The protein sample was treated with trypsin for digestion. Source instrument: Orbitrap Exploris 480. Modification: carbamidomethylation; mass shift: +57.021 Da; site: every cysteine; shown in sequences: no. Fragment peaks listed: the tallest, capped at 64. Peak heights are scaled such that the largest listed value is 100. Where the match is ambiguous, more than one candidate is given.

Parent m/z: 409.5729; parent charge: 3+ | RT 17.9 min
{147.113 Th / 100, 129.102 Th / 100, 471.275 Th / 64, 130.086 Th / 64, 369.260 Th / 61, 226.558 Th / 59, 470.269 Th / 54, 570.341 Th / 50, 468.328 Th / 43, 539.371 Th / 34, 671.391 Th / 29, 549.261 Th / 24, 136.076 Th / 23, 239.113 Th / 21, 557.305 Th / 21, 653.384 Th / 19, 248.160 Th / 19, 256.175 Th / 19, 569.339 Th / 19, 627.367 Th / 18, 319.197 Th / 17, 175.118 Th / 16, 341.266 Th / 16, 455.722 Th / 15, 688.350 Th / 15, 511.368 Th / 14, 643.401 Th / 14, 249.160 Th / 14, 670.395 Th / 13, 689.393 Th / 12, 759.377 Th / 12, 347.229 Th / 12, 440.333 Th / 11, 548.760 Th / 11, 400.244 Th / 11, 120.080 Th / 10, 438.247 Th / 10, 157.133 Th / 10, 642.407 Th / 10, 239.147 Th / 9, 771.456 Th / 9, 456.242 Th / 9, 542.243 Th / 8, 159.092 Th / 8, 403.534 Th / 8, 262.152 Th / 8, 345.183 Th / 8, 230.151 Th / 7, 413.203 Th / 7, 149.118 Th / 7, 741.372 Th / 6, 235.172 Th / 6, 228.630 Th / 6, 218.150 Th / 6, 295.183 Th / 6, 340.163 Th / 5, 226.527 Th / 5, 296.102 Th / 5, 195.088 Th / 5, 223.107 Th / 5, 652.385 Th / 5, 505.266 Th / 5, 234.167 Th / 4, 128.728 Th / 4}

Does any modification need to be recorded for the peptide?
Negative.

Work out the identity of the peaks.
147.113,y1
218.150,y2
319.197,y3
228.630,y4^2+
557.305,y5
688.350,y6
759.377,y7
256.175,b2
369.260,b3
468.328,b4
539.371,b5
670.395,b6
771.456,b7
129.102,y1-18
130.086,y1-17
438.247,y4-18
741.372,y7-18
239.147,b2-17
120.080,b2-17^2+
652.385,b6-18
653.384,b6-17
341.266,a3
440.333,a4
511.368,a5
642.407,a6
340.163,internal THT

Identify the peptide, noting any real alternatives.
RVIVAMTHTAK (0.99)